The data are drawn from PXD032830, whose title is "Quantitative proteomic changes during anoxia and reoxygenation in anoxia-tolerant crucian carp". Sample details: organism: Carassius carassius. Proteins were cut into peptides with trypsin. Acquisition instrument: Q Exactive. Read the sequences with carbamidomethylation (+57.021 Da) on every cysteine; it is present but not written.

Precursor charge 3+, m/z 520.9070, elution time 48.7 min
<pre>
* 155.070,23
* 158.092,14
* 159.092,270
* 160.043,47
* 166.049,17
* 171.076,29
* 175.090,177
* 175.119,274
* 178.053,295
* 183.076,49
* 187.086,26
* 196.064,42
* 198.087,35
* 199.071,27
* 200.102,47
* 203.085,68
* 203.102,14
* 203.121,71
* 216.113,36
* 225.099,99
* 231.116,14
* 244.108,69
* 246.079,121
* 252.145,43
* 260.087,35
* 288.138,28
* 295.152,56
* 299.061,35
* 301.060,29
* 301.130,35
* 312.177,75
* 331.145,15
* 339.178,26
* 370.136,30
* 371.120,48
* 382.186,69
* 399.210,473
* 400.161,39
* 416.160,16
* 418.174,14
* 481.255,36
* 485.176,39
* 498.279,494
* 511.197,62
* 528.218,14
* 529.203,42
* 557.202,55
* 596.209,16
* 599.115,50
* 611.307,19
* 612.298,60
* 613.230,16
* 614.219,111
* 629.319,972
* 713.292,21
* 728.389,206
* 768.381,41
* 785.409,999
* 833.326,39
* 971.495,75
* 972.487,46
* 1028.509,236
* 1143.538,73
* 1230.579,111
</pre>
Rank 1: MAQSN[+0.9840]GWGVMVSHR
Confidence: confident, 99%
Alternatives: n/a
Molecular formula: C65H101N21O20S2 | Calculated monoisotopic mass: 1559.6973 Da | Mass error: +1.2 ppm | Matched intensity: 79% | Bonds covered: 12 of 13 | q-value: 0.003 | Order not fixed by the main ion series: M1-A2
Fragment ions: 158.092 = y1-NH3, 159.092 = immonium W, 175.090 = a2, 175.119 = y1, 200.102 = int AQ, 203.085 = b2, 203.121 = int VM-CO, 216.113 = int GW-CO, 225.099 = int SH, 231.116 = int VM, 244.108 = int GW, 260.087 = int SN[+0.9840]G, 288.138 = int GVM, 295.152 = y2-NH3, 301.130 = int GWG, 312.177 = y2, 331.145 = b3, 382.186 = y3-NH3, 399.210 = y3, 400.161 = b4-H2O, 416.160 = int N[+0.9840]GWG, 418.174 = b4, 481.255 = y4-NH3, 498.279 = y4, 611.307 = y5-H2O, 612.298 = y5-NH3, 629.319 = y5, 728.389 = y6, 768.381 = y7-NH3, 785.409 = y7, 833.326 = b8, 971.495 = y8, 1028.509 = y9, 1143.538 = y10, 1230.579 = y11